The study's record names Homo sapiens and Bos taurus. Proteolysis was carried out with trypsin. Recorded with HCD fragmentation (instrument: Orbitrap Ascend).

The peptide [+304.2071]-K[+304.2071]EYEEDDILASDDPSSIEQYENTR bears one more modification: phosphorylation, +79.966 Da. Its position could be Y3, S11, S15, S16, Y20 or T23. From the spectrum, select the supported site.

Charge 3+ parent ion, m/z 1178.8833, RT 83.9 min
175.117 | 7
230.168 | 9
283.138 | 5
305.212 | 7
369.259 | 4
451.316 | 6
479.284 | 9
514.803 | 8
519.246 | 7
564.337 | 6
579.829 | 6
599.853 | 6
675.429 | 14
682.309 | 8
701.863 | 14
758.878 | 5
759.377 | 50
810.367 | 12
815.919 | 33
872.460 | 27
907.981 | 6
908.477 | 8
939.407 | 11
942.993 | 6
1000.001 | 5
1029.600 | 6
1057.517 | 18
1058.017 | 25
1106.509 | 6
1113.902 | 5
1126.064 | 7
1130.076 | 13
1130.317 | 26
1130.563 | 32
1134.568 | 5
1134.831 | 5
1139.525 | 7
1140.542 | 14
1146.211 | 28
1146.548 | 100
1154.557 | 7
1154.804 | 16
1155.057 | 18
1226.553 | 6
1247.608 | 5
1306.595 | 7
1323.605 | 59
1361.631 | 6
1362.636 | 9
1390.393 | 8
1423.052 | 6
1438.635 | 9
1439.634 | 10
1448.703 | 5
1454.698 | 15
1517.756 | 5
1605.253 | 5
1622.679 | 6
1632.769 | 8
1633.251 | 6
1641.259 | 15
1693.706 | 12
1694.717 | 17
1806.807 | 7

The site is S11, and the peptide is written [+304.2071]-K[+304.2071]EYEEDDILAS[+79.9663]DDPSSIEQYENTR. ion(s): b13²⁺ at 1106.509, y11 at 1323.605 and y12 at 1438.635 | fits: S11 | does not fit: S15. Ion evidence (y9 at 1139.525, y11 at 1323.605 and y12 at 1438.635) fits S11, not S16. On the basis of b7²⁺ at 759.377, b8²⁺ at 815.919 and b9²⁺ at 872.460, the site that fits is S11, not Y3.

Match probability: 90%
Peak annotations: 175.117 [y1]; 305.212 [cleaved tag]; 369.259 [b1²⁺]; 519.246 [y4]; 579.829 [b4²⁺]; 682.309 [y5]; 701.863 [b6²⁺]; 759.377 [b7²⁺]; 810.367 [y6]; 815.919 [b8²⁺]; 872.460 [b9²⁺]; 907.981 [b10²⁺]; 908.477 [b10²⁺ 13C]; 939.407 [y7]; 1000.001 [b12-H3PO4²⁺]; 1057.517 [b13-H3PO4²⁺]; 1058.017 [b13-H3PO4²⁺ 13C]; 1106.509 [b13²⁺]; 1139.525 [y9]; 1146.211 [parent-H3PO4³⁺]; 1146.548 [parent-H3PO4³⁺ 13C]; 1226.553 [y10]; 1323.605 [y11]; 1438.635 [y12]; 1439.634 [y12 13C]; 1517.756 [b7]; 1622.679 [y14-H3PO4]; 1693.706 [y15-H3PO4]; 1694.717 [y15-H3PO4 13C]; 1806.807 [y16-H3PO4]